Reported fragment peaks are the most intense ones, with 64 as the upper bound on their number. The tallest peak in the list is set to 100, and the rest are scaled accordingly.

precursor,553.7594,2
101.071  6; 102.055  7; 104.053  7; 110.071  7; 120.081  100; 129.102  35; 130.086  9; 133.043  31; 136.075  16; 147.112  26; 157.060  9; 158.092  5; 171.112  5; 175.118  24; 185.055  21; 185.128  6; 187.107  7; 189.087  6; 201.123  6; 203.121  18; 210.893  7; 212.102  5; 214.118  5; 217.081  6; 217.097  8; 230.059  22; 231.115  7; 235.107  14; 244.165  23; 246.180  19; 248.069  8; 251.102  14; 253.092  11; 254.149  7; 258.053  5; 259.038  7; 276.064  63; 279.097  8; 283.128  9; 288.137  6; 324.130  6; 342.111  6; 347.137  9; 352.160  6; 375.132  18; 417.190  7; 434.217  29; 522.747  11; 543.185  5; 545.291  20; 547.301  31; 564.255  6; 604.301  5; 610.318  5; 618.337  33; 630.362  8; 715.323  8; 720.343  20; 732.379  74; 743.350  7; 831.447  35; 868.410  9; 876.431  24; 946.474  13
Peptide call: C[Carbamidomethyl]DVNAIC[Carbamidomethyl]VR
How sure: 99%
Mods: carbamidomethylation on C1 and carbamidomethylation on C7
Chemical formula: C43H75N15O15S2
Calculated monoisotopic mass: 1105.5008 Da
Mass error: +3.1 ppm
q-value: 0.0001
Protein match: Fibropellin-1-like (LOC116299776, A0A6P8I8G8)
Residues the ladder does not order: C7-V8
Marked peaks:
133.043: a1
158.092: y1-NH3
175.118: y1
248.069: a2
258.053: b2-H2O
276.064: b2
347.137: a3
375.132: b3
417.190: y3-NH3
434.217: y3
543.185: b5-NH3
547.301: y4
618.337: y5
732.379: y6
831.447: y7
946.474: y8

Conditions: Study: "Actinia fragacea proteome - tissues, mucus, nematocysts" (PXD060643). Material from Actinia fragacea was analysed. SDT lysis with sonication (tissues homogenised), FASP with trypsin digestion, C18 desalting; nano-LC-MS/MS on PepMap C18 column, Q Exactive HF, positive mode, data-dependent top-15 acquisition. Sample details: material: nematocysts; extract: SDT buffer protein extract, trypsin digest. The peptides result from digestion with trypsin. MS used: Q Exactive HF.